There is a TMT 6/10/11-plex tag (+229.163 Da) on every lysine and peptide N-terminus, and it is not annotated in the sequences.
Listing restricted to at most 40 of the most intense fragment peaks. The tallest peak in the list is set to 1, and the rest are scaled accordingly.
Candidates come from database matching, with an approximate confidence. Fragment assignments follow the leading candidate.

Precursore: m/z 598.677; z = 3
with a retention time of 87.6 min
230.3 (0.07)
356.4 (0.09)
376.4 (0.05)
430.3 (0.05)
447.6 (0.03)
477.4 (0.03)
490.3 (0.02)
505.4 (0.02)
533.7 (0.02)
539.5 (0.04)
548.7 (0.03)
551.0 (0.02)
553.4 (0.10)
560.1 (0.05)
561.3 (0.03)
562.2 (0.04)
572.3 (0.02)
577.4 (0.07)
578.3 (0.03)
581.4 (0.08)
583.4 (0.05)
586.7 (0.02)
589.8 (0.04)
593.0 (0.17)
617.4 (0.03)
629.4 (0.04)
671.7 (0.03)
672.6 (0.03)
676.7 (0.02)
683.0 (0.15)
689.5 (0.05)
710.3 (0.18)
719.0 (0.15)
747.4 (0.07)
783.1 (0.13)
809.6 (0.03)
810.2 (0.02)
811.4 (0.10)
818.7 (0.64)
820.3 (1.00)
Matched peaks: 376.4 y1 | 490.3 y2 | 689.5 y4 | 477.4 y6++ | 583.4 y8++ | 683.0 y10++ | 747.4 y11++ | 430.3 b2 | 629.4 b4 | 553.4 b8++ | 617.4 b9++ | 710.3 b11++ | 593.0 precursor-H2O+++
ID: AEAQVIIEQANK + a sodium ion in place of a proton (+21.982 Da) (site open) (strong)
Observed mass: 1793.009 Da

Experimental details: enzyme=trypsin. Run on Orbitrap Fusion Lumos, fragmented with CID. Fragment tolerance: 0.5 m/z.